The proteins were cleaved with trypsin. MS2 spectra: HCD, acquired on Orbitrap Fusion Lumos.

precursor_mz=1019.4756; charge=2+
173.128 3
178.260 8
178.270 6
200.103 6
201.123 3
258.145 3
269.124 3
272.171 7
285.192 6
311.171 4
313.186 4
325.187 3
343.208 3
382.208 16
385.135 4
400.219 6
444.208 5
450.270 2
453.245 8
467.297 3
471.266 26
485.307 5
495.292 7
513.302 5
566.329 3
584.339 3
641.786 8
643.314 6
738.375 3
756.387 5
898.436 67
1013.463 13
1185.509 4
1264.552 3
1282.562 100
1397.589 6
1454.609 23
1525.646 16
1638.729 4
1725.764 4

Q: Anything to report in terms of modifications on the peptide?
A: No modifications to list.

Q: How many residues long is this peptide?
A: A total of 23 residues.

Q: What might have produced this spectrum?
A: AAGLSLAGDPGDDPSAGDGAAPR, 99%

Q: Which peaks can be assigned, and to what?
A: internal LS-CO = 173.13; b3+ = 200.10; internal LS = 201.12; internal GLS = 258.15; y2+ = 272.17; a4+ = 285.19; b4+ = 313.19; y3+ = 343.21; b5-H2O+ = 382.21; internal DPGD = 385.14; b5+ = 400.22; y5+ = 471.27; a6+ = 485.31; b6-H2O+ = 495.29; b6+ = 513.30; b7-H2O+ = 566.33; b7+ = 584.34; y14++ = 641.79; y7+ = 643.31; b9-H2O+ = 738.38; b9+ = 756.39; y10+ = 898.44; y11+ = 1013.46; y13+ = 1185.51; y14-H2O+ = 1264.55; y14+ = 1282.56; y15+ = 1397.59; y16+ = 1454.61; y17+ = 1525.65; y18+ = 1638.73; y19+ = 1725.76

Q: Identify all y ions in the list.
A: y2, y3, y5, y7, y10, y11, y13, y14, y15, y16, y17, y18 and y19.

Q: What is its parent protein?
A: Chronophin (PDXP, A0A096NJX4, Papio anubis), residues 170 to 192.